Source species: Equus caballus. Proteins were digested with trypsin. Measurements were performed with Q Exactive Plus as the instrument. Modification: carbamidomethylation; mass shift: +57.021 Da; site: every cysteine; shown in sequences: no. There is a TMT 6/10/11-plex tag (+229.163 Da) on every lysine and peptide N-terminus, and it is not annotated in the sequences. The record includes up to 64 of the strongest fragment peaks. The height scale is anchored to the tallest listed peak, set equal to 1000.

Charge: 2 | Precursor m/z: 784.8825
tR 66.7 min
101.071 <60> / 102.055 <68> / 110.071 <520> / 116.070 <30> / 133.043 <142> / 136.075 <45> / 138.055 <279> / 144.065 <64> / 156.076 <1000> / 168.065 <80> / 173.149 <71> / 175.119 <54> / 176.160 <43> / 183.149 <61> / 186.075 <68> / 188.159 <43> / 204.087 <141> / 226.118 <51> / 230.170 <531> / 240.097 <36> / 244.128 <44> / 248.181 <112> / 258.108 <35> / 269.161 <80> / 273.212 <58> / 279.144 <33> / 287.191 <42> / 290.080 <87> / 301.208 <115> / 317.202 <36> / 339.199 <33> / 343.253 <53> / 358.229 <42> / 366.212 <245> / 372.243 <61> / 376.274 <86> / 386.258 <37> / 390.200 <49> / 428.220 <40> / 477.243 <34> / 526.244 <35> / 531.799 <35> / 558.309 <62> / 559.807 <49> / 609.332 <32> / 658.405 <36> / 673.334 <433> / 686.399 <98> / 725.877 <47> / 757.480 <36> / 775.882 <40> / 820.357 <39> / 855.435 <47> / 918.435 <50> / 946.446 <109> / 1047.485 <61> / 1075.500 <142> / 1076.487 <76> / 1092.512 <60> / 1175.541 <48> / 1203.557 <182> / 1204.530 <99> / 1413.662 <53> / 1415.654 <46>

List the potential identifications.
AAGEDICEQPLH - very high, 99%

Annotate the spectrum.
immonium Q	101.071
immonium E	102.055
immonium H	110.071
immonium C(cam)	133.043
y_1	156.076
QP internal	226.118
intact tag	230.170
EQ-H2O internal	240.097
EQ internal	258.108
y_2	269.161
a_1	273.212
CE internal	290.080
b_1	301.208
y_3	366.212
b_2	372.243
y_4-NH3	477.243
b_4	558.309
b_5	673.334
precursor-H2O^2	775.882
b_7	946.446
b_8	1075.500
b_9	1203.557
b_11	1413.662

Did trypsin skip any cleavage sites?
There are none.

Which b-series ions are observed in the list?
b1, b2, b4, b5, b7, b8, b9 and b11.

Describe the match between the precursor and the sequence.
m/z (calc) = 784.8825; error = +0.1 ppm.

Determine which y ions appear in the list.
y1, y2 and y3.